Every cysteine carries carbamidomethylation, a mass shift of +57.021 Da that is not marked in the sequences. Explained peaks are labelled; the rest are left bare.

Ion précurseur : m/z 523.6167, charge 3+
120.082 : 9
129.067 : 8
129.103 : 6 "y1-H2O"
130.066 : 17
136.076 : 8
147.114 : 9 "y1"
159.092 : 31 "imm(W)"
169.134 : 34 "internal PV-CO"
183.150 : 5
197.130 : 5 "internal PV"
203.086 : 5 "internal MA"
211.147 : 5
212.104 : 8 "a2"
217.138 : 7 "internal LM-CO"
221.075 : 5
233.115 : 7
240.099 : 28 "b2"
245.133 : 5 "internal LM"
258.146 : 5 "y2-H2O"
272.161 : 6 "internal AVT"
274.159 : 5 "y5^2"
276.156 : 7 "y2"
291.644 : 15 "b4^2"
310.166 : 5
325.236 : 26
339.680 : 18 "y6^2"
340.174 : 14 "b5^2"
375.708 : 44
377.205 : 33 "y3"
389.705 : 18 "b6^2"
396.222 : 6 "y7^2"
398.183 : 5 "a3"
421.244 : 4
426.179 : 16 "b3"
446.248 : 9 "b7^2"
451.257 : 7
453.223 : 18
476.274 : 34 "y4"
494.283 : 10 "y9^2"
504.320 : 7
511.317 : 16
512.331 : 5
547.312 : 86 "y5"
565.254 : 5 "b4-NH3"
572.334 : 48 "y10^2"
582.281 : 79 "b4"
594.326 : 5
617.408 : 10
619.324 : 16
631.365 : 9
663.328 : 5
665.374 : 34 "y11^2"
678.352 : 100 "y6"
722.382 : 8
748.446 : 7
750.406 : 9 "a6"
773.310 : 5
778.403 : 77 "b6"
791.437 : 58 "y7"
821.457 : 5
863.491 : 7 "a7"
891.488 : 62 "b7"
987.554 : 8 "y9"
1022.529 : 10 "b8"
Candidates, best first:
- [-17.0265]-QQWRPVLMAVTEK | confident, 99%
PTMs: cyclisation to pyroglutamate on the N-terminus
Formula: C71H113N19O19S
Monoisotopic mass: 1567.8181 Da
Cleavages seen: 11 of 12
Organism: Homo sapiens
Neutral mass: 1567.828 Da

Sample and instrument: Species of origin: Homo sapiens. Proteolytic enzyme: trypsin. Fragmentation: HCD.